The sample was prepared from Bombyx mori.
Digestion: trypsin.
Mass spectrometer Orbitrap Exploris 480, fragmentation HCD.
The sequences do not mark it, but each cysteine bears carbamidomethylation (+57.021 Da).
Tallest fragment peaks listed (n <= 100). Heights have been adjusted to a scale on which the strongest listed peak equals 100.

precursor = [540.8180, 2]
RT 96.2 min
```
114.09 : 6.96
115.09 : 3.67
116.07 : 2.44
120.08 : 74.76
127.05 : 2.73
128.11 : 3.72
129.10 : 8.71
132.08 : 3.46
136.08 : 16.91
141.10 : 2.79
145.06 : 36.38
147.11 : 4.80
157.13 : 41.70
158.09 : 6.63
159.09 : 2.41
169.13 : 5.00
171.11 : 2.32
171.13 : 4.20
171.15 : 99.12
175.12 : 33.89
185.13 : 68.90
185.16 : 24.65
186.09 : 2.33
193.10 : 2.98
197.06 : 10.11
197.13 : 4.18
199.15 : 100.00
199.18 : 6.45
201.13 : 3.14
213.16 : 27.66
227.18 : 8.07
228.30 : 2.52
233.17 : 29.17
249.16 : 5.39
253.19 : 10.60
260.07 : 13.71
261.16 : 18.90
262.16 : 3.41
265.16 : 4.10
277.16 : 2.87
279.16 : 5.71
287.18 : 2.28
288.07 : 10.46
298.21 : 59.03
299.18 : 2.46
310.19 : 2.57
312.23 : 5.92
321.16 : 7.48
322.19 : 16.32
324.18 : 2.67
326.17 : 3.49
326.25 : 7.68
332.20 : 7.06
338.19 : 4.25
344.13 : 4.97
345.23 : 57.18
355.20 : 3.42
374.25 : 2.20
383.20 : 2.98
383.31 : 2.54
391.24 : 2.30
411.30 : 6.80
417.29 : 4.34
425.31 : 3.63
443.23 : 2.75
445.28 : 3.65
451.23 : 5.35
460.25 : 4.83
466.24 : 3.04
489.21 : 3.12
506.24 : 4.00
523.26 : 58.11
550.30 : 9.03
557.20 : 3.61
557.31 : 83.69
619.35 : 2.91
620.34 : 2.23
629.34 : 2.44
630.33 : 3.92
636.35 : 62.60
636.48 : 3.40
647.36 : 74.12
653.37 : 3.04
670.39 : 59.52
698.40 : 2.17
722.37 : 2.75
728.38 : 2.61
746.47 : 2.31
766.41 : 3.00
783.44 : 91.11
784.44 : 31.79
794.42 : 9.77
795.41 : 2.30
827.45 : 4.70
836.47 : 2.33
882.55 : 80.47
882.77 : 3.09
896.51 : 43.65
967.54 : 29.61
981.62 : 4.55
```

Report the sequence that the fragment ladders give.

The precursor's neutral mass is 1079.621 Da, given m/z 540.8180 and charge 2+.

Start at 19.018 (water plus a proton) and follow the y series from the C-terminus:
y1 175.12: +156.10 = R
y2 338.19: +163.07 = Y
y3 466.24: +128.05 = Q
y4 523.26: +57.02 = G
y5 636.35: +113.09 = L/I
y7 896.51: +260.16 = maybe F + L/I; order not shown
y8 967.54: +71.03 = A
Step from the last y ion to MH+: 113.09 = L/I

Beginning at a proton (1.007), read the b ions from the N-terminus:
b2 185.13: +184.12 = maybe A + L/I; order not shown
b3 298.21: +113.08 = L/I
b4 445.28: +147.07 = F

Record: peptide IALFIGQYR, matched; mass 1079.613 Da, calculated. The mass differences alone cannot distinguish L from I.

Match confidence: 99%
Assigned peaks: immonium F at 120.08, immonium Y at 136.08, a2 at 157.13, y1-NH3 at 158.09, y1 at 175.12, b2 at 185.13, b3 at 298.21, y2-NH3 at 321.16, int(ALF) at 332.20, y2 at 338.19, int(LFI) at 374.25, a4 at 417.29, b4 at 445.28, y3 at 466.24, y4-NH3 at 506.24, y4 at 523.26, y5 at 636.35, y7 at 896.51, y8 at 967.54
Probably co-isolated: VVVILPDGIR, 2+, precursor 540.85. Ions: b2 at 199.15, y3 at 345.23, b4 at 411.30, y4 at 460.25, y5 at 557.31, y6 at 670.39, y8 at 882.55